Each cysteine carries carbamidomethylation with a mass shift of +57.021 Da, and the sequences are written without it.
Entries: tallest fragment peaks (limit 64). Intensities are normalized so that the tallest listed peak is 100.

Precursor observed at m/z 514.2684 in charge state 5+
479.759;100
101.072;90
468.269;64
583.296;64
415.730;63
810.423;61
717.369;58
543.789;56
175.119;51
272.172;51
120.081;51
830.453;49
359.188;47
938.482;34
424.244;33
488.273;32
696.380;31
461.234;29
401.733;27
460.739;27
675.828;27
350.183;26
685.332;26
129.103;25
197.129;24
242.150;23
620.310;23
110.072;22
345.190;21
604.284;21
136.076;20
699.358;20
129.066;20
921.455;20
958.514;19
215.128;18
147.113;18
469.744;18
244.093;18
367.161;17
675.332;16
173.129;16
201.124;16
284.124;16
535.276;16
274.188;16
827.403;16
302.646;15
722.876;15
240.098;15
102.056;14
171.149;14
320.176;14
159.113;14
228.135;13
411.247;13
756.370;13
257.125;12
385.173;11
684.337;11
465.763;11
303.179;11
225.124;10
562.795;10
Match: HLHESLLQQLQDSVQNLDGHVR via the M+1 peak
Estimated confidence: 90%
Modifications: none | Molecular formula: C109H176N36O36 | Explained intensity: 70% | Protein's organism: Homo sapiens | Residues the ladder does not order: H1-S5, S13-V14
Ion assignments: [(101.072, "imm. Q"), (102.056, "imm. E"), (110.072, "imm. H"), (173.129, "internal SL-28"), (175.119, "y1"), (201.124, "internal SL"), (228.135, "internal VQ"), (242.150, "internal LQ"), (244.093, "internal QD"), (257.125, "internal QQ"), (274.188, "y2"), (302.646, "b5^2+"), (320.176, "b8^3+"), (350.183, "b6-18^2+"), (359.188, "b6^2+"), (411.247, "y3"), (415.730, "b7^2+"), (460.739, "y8-18^2+"), (461.234, "y8-17^2+"), (468.269, "y4"), (469.744, "y8^2+"), (479.759, "b8^2+"), (535.276, "b9-17^2+"), (543.789, "b9^2+"), (562.795, "y10^2+"), (583.296, "y5"), (604.284, "b5"), (620.310, "y11^2+"), (675.332, "y12-18^2+"), (675.828, "y12-17^2+"), (684.337, "y12^2+"), (696.380, "y6"), (699.358, "b6-18"), (717.369, "b6"), (810.423, "y7"), (830.453, "b7"), (921.455, "y8-17"), (938.482, "y8"), (958.514, "b8")]

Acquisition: The analysed material came from Homo sapiens. Recorded for this sample: material: bladder tissue; method: LC-MS/MS, Q Exactive HF. Cleavage enzyme: trypsin. The fragmentation method was HCD.